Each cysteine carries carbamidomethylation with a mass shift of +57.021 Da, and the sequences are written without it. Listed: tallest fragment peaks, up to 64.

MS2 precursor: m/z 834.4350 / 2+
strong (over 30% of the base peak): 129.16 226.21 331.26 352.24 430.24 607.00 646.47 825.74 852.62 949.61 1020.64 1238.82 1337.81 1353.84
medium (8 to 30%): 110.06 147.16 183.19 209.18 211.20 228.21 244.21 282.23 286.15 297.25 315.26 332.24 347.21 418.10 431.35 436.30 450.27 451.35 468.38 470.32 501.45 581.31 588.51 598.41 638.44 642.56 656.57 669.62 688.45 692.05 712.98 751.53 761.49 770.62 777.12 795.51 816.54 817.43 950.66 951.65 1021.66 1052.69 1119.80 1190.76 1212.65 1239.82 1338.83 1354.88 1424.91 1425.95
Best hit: DKAN(+0.98)GETVTIGIHPSK (confidence 98%)
Formula: C71H118N20O26
Explained intensity: 60%
Backbone bonds with an ion: 13 of 15
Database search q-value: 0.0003
Order not fixed by the main ion series: G5-E6, P14-S15
Peak labels: [(110.06, "Imm-H"), (129.16, "y1-H2O"), (147.16, "y1"), (226.21, "b2-H2O"), (244.21, "b2"), (297.25, "b3-H2O"), (315.26, "b3"), (331.26, "y3"), (430.24, "b4"), (431.35, "b4 isotope"), (468.38, "y4"), (470.32, "b5-NH3"), (581.31, "y5"), (598.41, "b6-H2O"), (638.44, "y6"), (669.62, "b13 2+"), (712.98, "y14 2+"), (751.53, "y7"), (761.49, "b15 2+"), (777.12, "y15 2+"), (816.54, "b8"), (817.43, "b8 isotope"), (825.74, "precursor-H2O 2+"), (852.62, "y8"), (951.65, "y9"), (1052.69, "y10"), (1238.82, "y12"), (1239.82, "y12 isotope"), (1337.81, "b13"), (1338.83, "b13 isotope"), (1353.84, "y13"), (1354.88, "y13 isotope"), (1424.91, "y14"), (1425.95, "y14 isotope")]

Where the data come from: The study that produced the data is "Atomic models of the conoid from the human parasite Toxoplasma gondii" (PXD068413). The sample derives from Toxoplasma gondii. Digestion was done with trypsin. The instrument used was Orbitrap Eclipse. Low-resolution MS/MS; allow 0.5 m/z on fragment masses.